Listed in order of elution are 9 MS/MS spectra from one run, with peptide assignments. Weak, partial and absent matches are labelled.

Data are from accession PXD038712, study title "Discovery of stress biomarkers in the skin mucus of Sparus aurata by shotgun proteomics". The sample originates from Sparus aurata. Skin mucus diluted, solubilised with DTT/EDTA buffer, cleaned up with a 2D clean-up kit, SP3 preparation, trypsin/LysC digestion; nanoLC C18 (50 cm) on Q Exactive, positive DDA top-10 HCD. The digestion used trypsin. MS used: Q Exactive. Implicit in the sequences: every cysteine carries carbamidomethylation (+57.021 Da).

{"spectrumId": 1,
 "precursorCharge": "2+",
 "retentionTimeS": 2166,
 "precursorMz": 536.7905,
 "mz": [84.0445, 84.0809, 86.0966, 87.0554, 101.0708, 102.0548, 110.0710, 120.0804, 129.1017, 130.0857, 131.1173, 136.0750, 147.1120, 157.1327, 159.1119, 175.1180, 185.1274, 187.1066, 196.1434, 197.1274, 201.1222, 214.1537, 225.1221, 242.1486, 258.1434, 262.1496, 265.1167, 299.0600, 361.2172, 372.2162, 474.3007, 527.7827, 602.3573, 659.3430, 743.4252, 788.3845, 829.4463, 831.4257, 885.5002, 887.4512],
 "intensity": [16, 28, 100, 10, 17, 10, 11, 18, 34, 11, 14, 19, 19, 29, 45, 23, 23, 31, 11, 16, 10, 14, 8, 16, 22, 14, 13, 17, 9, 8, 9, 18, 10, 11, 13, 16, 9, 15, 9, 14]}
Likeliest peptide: ALVENEQLR at M+1 - 0.70; none of these - 0.30
What each peak is:
84.0445  imm(E-H2O)
86.0966  imm(L/I)
87.0554  imm(N)
101.0708  imm(Q)
102.0548  imm(E)
157.1327  a2
175.1180  y1
185.1274  b2
659.3430  y5
788.3845  y6
887.4512  y7

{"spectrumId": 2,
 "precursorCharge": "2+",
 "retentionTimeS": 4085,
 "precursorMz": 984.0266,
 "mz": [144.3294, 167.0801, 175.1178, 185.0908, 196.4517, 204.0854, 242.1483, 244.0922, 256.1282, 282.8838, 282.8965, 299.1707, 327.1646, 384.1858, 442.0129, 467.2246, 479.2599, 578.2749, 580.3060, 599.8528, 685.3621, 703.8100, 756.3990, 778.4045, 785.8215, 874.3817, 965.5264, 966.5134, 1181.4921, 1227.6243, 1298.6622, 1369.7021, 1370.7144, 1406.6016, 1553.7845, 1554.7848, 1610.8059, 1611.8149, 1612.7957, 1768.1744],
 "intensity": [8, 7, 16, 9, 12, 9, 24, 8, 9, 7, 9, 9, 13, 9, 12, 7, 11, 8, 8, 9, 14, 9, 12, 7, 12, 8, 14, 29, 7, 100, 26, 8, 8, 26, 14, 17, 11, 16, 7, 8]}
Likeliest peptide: AAVLGPSAAPSTSVAPAAEAAR at M+2 - 0.90
Molecular formula: C84H141N25O29
Cleavages seen: 9 of 21
What each peak is:
167.0801  PS-H2O internal
175.1178  y1
185.0908  PS internal
242.1483  b3
256.1282  PSA internal
327.1646  PSAA internal
685.3621  y7
756.3990  y8
1227.6243  y13
1298.6622  y14
1369.7021  y15
1370.7144  y15 isotope
1553.7845  y17
1554.7848  y17 isotope
1610.8059  y18
1611.8149  y18 isotope

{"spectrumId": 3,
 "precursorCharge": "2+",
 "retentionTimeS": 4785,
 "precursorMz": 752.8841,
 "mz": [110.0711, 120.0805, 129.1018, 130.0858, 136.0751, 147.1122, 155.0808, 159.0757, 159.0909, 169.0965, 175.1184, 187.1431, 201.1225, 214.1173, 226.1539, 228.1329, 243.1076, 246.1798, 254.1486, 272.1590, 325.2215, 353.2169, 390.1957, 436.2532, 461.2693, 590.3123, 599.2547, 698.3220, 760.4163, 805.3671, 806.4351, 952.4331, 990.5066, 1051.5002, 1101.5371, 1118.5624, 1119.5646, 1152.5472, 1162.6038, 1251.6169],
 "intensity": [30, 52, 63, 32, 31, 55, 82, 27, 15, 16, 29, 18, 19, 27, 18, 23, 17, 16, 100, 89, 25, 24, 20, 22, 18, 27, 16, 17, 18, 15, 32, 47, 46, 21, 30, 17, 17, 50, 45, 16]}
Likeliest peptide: PGVVTVFNDDGSAVK - 0.99
Molecular formula: C66H105N17O23
Cleavages seen: 9 of 14
What each peak is:
120.0805  imm(F)
129.1018  y1-H2O
130.0858  y1-NH3
147.1122  y1
155.0808  b2
159.0757  SA internal
201.1225  VT internal
226.1539  a3
246.1798  y2
254.1486  b3
325.2215  a4
353.2169  b4
436.2532  b5-H2O
461.2693  y5
805.3671  y8
952.4331  y9
1051.5002  y10
1152.5472  y11
1251.6169  y12

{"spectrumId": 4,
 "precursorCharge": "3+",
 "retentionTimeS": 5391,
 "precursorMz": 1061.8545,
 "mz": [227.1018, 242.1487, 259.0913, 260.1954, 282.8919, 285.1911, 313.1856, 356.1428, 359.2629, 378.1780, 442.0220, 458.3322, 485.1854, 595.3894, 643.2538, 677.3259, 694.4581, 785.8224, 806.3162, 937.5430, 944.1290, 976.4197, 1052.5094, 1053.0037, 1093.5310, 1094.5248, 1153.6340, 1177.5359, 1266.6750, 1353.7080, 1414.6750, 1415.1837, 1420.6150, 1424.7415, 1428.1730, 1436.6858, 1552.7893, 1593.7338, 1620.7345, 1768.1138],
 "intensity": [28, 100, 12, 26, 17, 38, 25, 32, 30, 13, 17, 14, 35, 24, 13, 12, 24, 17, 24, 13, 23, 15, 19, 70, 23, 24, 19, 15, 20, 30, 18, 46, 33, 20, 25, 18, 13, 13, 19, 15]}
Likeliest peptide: LGAAPEEESAYVAGERQ[Deamidated]ASNSQQDVHVVLK - 0.55; LGAAPEEESAYVAGERQASNSQQDVHVVLK at M+1 - 0.30; none of these - 0.15
Deamidation and a 13C precursor both add about 1 Da.
What each peak is (best match):
242.1487  b3
260.1954  y2
285.1911  a4
313.1856  b4
356.1428  PEE internal
359.2629  y3
458.3322  y4
485.1854  PEEE internal
595.3894  y5
643.2538  PEEESA internal
694.4581  y6
937.5430  y8
1266.6750  y11
1353.7080  y12
1424.7415  y13

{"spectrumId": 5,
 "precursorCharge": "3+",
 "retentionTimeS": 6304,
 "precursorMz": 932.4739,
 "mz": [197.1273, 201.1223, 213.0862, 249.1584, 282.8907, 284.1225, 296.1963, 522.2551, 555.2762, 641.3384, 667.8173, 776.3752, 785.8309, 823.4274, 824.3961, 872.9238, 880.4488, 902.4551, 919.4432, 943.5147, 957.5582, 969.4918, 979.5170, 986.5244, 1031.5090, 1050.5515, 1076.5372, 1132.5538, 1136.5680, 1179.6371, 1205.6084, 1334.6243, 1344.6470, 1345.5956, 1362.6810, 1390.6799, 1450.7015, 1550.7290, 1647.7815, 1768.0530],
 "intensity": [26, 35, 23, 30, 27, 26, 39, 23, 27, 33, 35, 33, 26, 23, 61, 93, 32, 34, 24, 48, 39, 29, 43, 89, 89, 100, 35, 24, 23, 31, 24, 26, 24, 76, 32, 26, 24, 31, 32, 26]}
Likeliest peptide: TVVSHDLAGVAPPPSSFTPSALDQSGTR at M+1 - 0.90
Molecular formula: C121H192N34O42
Cleavages seen: 9 of 27
What each peak is:
201.1223  b2
823.4274  b8
824.3961  y16^2+
872.9238  y17^2+
880.4488  b9
979.5170  b10
1031.5090  y10
1050.5515  b11
1132.5538  y11
1550.7290  y15
1647.7815  y16

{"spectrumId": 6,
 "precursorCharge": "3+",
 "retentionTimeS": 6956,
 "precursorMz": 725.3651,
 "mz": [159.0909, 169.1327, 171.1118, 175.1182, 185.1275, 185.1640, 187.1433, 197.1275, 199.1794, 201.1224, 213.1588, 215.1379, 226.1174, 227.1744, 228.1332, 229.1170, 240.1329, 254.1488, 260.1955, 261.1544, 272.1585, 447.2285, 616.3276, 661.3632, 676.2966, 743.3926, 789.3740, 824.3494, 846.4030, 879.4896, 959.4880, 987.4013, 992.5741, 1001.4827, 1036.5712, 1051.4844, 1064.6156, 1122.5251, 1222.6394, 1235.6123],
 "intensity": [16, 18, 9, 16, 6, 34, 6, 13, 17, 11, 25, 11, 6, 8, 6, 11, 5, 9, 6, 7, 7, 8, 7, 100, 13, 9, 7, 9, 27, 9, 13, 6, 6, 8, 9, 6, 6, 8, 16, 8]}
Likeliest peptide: IMDQAMTVGAPVIGLNDSGGAR at M+1 - 0.90
Molecular formula: C90H153N27O31S2
Cleavages seen: 6 of 21
What each peak is:
175.1182  y1
447.2285  y5
676.2966  y7
789.3740  y8
846.4030  y9
959.4880  y10

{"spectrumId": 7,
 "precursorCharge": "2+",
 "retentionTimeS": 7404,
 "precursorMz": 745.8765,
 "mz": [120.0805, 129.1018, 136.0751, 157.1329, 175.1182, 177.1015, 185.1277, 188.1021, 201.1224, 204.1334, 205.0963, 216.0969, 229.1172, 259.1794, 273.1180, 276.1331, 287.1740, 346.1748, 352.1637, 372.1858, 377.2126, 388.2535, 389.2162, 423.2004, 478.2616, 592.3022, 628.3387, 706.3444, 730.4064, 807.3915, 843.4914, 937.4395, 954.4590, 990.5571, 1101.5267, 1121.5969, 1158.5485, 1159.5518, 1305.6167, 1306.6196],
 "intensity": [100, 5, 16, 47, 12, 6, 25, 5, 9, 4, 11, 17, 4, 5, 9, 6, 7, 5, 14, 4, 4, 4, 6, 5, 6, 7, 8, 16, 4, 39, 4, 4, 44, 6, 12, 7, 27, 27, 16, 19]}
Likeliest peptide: AIFGFFTNNTTTR at M+1 - 0.99
Molecular formula: C68H100N18O20
Cleavages seen: 10 of 12
What each peak is:
120.0805  imm(F)
157.1329  a2
175.1182  y1
177.1015  FG-CO internal
185.1277  b2
188.1021  TN-CO internal
205.0963  FG internal
216.0969  TN internal
352.1637  FGF internal
377.2126  y3
389.2162  b4
478.2616  y4
592.3022  y5
706.3444  y6
807.3915  y7
937.4395  y8-NH3
954.4590  y8
1101.5267  y9
1158.5485  y10
1159.5518  y10 isotope
1305.6167  y11
1306.6196  y11 isotope

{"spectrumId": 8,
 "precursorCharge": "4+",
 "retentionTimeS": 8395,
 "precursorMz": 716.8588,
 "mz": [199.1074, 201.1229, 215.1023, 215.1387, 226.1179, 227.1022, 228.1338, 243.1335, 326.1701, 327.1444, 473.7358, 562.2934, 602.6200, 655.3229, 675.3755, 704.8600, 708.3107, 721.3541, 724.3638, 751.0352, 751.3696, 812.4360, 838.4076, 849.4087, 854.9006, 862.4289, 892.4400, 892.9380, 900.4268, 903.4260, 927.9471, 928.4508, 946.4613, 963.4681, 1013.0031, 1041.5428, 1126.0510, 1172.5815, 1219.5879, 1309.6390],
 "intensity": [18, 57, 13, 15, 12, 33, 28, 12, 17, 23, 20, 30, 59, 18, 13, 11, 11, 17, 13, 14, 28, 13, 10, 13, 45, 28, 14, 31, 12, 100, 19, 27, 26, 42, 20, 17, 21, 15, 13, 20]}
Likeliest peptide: SLVQANPEVAMDSIVHMTQHISATQR at M+1 - 0.70; SLVQAN[Deamidated]PEVAMDSIVHMTQHISATQR - 0.25; SLVQ[Deamidated]ANPEVAMDSIVHMTQHISATQR - 0.05
Deamidation and a 13C precursor both add about 1 Da.
What each peak is (best match):
199.1074  PE-CO internal
201.1229  b2
227.1022  PE internal
228.1338  VQ internal
326.1701  PEV internal
562.2934  y5
655.3229  y11^2+
675.3755  y6
704.8600  y12^2+
751.0352  y20^3+
751.3696  y20^3+ isotope
812.4360  y7
862.4289  y15^2+
903.4260  b17-NH3^2+
927.9471  y16^2+
928.4508  y16^2+ isotope
963.4681  y17^2+
1013.0031  y18^2+
1041.5428  y9
1126.0510  y20^2+
1172.5815  y10
1309.6390  y11

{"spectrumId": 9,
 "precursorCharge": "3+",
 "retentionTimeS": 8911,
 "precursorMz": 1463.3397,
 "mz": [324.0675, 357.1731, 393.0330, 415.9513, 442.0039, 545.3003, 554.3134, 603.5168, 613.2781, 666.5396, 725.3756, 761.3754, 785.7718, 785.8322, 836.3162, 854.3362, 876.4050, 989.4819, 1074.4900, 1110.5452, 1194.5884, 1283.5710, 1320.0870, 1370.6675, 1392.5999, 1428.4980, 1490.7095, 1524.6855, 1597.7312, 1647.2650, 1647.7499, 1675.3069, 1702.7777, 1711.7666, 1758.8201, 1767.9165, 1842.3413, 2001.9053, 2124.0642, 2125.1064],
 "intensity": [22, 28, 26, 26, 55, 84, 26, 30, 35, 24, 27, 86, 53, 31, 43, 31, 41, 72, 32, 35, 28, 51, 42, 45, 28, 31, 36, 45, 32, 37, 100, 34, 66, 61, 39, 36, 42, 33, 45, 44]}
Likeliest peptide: TQDM[Oxidation]GSAFIQTQQLNAAMADTFLEHMCLLDIDSEPTTAR at M+1 - 0.35; TQDM[Oxidation]GSAFIQTQQLN[Deamidated]AAMADTFLEHMCLLDIDSEPTTAR - 0.15; none of these - 0.50
Deamidation and a 13C precursor both add about 1 Da.
What each peak is (best match):
545.3003  y5
761.3754  y7
836.3162  b8-H2O
854.3362  b8
876.4050  y8
989.4819  y9
1074.4900  y18^2+
1283.5710  y22^2+
1490.7095  y13
1758.8201  y15